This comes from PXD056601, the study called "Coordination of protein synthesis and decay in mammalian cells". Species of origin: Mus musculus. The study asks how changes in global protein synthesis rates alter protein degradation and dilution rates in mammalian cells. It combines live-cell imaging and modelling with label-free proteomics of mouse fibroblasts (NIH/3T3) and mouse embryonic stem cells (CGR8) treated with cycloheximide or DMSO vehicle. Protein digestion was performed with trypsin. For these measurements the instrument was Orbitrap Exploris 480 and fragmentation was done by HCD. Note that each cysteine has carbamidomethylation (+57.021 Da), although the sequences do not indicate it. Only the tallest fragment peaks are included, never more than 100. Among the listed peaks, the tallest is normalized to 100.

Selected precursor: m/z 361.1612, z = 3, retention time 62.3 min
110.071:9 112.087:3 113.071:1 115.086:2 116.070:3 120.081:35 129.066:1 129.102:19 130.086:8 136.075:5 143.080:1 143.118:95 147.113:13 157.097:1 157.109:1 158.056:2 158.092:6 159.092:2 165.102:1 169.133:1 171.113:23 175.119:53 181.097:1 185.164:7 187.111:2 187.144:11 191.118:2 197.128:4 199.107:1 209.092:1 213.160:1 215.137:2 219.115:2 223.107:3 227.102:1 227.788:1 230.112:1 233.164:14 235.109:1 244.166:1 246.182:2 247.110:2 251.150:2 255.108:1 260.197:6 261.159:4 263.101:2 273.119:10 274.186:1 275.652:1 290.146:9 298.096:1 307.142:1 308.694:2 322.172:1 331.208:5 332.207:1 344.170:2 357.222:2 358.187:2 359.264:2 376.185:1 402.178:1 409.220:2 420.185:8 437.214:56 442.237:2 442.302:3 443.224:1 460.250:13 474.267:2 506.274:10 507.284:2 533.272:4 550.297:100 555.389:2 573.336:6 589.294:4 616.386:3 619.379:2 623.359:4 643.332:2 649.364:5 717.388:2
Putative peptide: MFCHPSFR
ID confidence: high
Competing matches: none close
Molecular formula: C48H68N14O11S2; Calculated monoisotopic mass: 1080.4633 Da; Precursor error: -1.4 ppm; Intensity explained: 19%; Bond coverage: 5 of 7; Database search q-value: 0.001; Taxon: Mus musculus; Observed mass: 1080.462 Da
Labelled peaks: 175.119 y1 | 120.081 immonium F | 506.274 y4 | 110.071 immonium H | 158.092 y1-NH3 | 112.087 immonium R-NH3 | 409.220 y3 | 643.332 y5 | 402.178 y6²⁺ | 322.172 y5²⁺ | 157.109 y1-H2O